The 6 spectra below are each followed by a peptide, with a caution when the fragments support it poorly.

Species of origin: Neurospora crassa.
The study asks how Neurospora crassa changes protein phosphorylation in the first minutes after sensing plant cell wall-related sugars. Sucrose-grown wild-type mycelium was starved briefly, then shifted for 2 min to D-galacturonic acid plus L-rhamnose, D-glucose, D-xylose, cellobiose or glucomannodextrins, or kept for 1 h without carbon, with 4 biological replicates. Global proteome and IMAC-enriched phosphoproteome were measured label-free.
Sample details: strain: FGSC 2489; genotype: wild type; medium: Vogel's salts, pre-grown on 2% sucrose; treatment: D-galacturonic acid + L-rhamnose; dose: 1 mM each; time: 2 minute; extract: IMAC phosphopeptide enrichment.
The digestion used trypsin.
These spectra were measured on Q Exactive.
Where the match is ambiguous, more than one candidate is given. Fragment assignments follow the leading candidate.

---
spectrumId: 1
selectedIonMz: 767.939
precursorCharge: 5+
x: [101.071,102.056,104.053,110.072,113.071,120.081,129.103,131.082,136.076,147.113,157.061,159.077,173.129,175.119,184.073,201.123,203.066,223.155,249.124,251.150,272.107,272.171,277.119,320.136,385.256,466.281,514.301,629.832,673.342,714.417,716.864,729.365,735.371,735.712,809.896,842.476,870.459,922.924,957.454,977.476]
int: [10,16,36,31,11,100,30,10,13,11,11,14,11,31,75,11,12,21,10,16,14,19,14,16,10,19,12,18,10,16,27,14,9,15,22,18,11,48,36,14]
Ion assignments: [(175.119, "y1 +R"), (629.832, "y11++"), (673.342, "y12++ +S"), (716.864, "y13++ +S"), (809.896, "y15++ +GE"), (159.077, "b2 +AS"), (957.454, "y18-H3PO4++"), (272.107, "b3-H2O"), (131.082, "a2"), (101.071, "Q immonium"), (102.056, "E immonium"), (104.053, "M immonium"), (120.081, "F immonium")]
Shortlist:
1. ASMSAIANKFQDNEDAEPS[+79.9663]EGESSPFEEVSRPAAR as its M+2 isotope (50%)

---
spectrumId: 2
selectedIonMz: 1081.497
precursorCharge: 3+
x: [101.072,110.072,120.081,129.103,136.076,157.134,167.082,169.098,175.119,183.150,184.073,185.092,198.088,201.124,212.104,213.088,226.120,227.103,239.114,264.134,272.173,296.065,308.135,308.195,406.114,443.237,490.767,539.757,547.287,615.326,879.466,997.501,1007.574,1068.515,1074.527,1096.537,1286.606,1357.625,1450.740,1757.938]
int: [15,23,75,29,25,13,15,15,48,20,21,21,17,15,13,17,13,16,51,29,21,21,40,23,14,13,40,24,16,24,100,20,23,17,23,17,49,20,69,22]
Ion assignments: [(175.119, "y1 +R"), (1074.527, "y9"), (1286.606, "y11 +PD"), (1357.625, "y12 +A"), (296.065, "b3 +S[+79.9663]GA"), (198.088, "b3-H3PO4"), (101.072, "Q immonium"), (120.081, "F immonium"), (136.076, "Y immonium")]
Shortlist:
1. S[+79.9663]GALDTRPFPSFGPSSSIAPDSSYYSQIAR as its M+1 isotope (60%)

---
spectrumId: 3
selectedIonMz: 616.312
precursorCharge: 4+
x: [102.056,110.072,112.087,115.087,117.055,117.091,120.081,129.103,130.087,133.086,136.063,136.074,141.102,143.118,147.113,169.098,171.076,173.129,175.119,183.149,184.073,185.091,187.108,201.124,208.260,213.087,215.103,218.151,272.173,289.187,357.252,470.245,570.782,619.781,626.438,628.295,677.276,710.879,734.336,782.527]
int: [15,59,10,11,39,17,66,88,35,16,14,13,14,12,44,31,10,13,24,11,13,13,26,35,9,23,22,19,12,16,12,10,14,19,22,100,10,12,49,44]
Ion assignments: [(147.113, "y1 +K"), (357.252, "y3 +PI"), (626.438, "y5 +IR"), (782.527, "y7 +GV"), (619.781, "b9++"), (677.276, "b10++ +D"), (129.103, "y1-H2O"), (130.087, "y1-NH3"), (470.245, "b7-H3PO4++"), (570.782, "b9-H3PO4++"), (628.295, "b10-H3PO4++"), (734.336, "b12-H3PO4++"), (102.056, "E immonium"), (112.087, "R-NH3 immonium")]
Shortlist:
1. RLS[+79.9663]RWEESNDPDLGVIRPIK as its M+2 isotope (80%)
2. RLSRWEES[+79.9663]NDPDLGVIRPIK as its M+2 isotope (5%)
Localization is not certain.

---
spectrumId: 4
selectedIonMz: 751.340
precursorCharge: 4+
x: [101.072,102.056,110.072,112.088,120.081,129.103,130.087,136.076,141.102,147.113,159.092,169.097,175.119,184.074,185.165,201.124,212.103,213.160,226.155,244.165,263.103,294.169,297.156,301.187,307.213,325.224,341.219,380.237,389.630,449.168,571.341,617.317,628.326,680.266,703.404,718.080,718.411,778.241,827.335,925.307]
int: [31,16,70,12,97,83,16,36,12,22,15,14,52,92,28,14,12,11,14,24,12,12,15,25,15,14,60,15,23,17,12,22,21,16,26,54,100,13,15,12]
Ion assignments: [(147.113, "y1 +K"), (244.165, "y2 +P"), (341.219, "y3 +P"), (294.169, "b2 +RH"), (778.241, "b6"), (389.630, "b6++"), (925.307, "b7 +F"), (129.103, "y1-H2O"), (130.087, "y1-NH3"), (226.155, "y2-H2O"), (680.266, "b6-H3PO4"), (827.335, "b7-H3PO4"), (297.156, "int. PAQ"), (101.072, "Q immonium"), (110.072, "H immonium"), (112.088, "R-NH3 immonium"), (120.081, "F immonium")]
Shortlist:
1. RHS[+79.9663]SDDFLQTT[+79.9663]PAQHPFLHPSTPPK as its M+1 isotope (25%)
2. RHSS[+79.9663]DDFLQTT[+79.9663]PAQHPFLHPSTPPK as its M+1 isotope (15%)
3. RHS[+79.9663]SDDFLQTTPAQHPFLHPST[+79.9663]PPK as its M+1 isotope (15%)
4. RHSS[+79.9663]DDFLQTTPAQHPFLHPST[+79.9663]PPK as its M+1 isotope (10%)
Localization is not certain.

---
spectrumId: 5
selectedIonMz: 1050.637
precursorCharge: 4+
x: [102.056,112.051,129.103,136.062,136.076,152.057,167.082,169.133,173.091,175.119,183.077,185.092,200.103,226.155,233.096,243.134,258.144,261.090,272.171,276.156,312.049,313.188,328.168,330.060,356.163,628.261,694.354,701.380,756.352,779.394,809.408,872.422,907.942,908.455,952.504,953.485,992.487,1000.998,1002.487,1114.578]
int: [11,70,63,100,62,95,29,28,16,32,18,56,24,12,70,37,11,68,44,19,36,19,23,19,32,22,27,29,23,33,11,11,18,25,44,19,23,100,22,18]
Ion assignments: [(276.156, "y2 +EK"), (701.380, "y6"), (779.394, "y14++"), (872.422, "y16++ +GE"), (907.942, "y17++ +A"), (261.090, "b2 +EM"), (129.103, "y1-H2O"), (258.144, "y2-H2O"), (356.163, "b3-H2O"), (102.056, "a1"), (233.096, "a2"), (313.188, "int. PSK"), (136.076, "Y immonium")]
Shortlist:
1. EMIEAGGYADS[+79.9663]DEDS[+79.9663]EDES[+79.9663]DAGEGPSKQEETPKAEEK (20%)
2. EMIEAGGY[+79.9663]ADS[+79.9663]DEDS[+79.9663]EDESDAGEGPSKQEETPKAEEK (10%)
3. EMIEAGGY[+79.9663]ADS[+79.9663]DEDSEDES[+79.9663]DAGEGPSKQEETPKAEEK (10%)
4. EMIEAGGY[+79.9663]ADSDEDS[+79.9663]EDES[+79.9663]DAGEGPSKQEETPKAEEK (10%)
Localization is not certain.

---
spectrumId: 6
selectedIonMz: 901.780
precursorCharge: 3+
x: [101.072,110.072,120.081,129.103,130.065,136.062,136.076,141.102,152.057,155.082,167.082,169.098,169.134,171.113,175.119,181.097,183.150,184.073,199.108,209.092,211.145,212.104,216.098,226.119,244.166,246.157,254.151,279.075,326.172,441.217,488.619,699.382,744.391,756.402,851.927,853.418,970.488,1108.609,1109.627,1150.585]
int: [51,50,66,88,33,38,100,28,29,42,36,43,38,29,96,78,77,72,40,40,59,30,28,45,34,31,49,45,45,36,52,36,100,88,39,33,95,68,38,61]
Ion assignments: [(175.119, "y1 +R"), (744.391, "y6"), (970.488, "y8 +PE"), (1150.585, "y10-H3PO4"), (326.172, "int. PLD"), (101.072, "Q immonium"), (136.076, "Y immonium")]
Shortlist:
1. AAIPLDGPSVYIQQPT[+79.9663]PEPTELER as its M+2 isotope (60%)